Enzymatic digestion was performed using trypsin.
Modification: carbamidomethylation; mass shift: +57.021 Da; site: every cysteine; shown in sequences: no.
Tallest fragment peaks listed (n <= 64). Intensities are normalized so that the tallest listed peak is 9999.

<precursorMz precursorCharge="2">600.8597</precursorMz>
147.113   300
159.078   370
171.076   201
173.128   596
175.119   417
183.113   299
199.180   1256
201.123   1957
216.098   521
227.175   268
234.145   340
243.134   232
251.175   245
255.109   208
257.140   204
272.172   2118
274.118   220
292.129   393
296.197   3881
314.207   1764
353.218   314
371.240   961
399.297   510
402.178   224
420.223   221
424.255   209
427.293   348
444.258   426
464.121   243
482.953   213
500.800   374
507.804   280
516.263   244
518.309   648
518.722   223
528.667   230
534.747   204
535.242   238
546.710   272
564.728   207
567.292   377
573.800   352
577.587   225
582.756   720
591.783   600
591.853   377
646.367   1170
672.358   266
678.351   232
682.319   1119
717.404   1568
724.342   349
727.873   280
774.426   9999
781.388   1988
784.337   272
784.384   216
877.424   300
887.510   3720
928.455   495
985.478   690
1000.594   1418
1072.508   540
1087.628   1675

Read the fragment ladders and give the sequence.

The precursor at m/z 600.8597 with charge 2+ has a neutral mass of 1199.705 Da.

y series read C-terminus first; origin at water plus a proton (19.018):
y1 175.119: +156.101 = R
y2 272.172: +97.053 = P
y3 371.240: +99.068 = V
y4 518.309: +147.069 = F
y5 646.367: +128.058 = Q
y6 717.404: +71.037 = A
y7 774.426: +57.022 = G
y8 887.510: +113.084 = L/I
y9 1000.594: +113.084 = L/I
y10 1087.628: +87.034 = S
End of the y ladder to MH+: 113.08 = L/I

b ions in order from the N-terminus, measured from a proton (1.007):
b2 201.123: +200.116 = possibly L/I + S, or T + V
b3 314.207: +113.084 = L/I
b4 427.293: +113.086 = L/I

Result: ISLIGAQFVPR, 1199.703 Da (calculated). Telling L from I takes more than these masses.

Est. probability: 0.99
Peaks accounted for:
175.119,y1
272.172,y2
371.240,y3
518.309,y4
646.367,y5
717.404,y6
774.426,y7
887.510,y8
444.258,y8^2+
1000.594,y9
500.800,y9^2+
1087.628,y10
201.123,b2
314.207,b3
427.293,b4
183.113,b2-H2O
296.197,b3-H2O
173.128,a2
399.297,a4
591.853,parent-H2O^2+
199.180,internal LI-CO
227.175,internal LI
Likely co-fragmented peptide: GASGFVDFWSK (2+, m/z 600.79): y1 147.113, b3 216.098, y2 234.145, y3 420.223, y4 567.292, y5 682.319, y6 781.388, y7 928.455, y8 985.478, y9 1072.508